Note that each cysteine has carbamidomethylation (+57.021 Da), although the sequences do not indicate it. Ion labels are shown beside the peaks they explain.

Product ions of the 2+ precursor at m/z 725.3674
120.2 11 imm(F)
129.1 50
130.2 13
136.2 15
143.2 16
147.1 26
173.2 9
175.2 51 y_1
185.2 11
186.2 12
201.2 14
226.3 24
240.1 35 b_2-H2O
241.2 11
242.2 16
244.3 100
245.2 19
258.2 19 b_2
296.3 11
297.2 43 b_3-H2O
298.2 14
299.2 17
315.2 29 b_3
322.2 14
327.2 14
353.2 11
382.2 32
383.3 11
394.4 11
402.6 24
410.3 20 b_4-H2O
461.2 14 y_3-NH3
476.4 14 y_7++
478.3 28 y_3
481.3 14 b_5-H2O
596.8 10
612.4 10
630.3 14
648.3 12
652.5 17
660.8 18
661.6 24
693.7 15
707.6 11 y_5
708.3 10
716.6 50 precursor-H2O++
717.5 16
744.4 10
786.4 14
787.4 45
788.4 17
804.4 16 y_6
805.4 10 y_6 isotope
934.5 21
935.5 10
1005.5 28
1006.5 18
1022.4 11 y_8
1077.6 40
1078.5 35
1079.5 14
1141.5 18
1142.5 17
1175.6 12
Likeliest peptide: EQGIAFPNDFRR
Confidence: near certain, 99%
Precursor error: +2.9 ppm; Matched intensity: 29%; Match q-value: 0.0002; Organism: Escherichia coli; Observed mass: 1448.720 Da

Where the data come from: The sample under study is from Escherichia coli. The proteins had been digested by trypsin. MS2 spectra: HCD, acquired on Orbitrap Fusion Lumos. Fragments were measured at unit resolution, so match them within 0.5 m/z.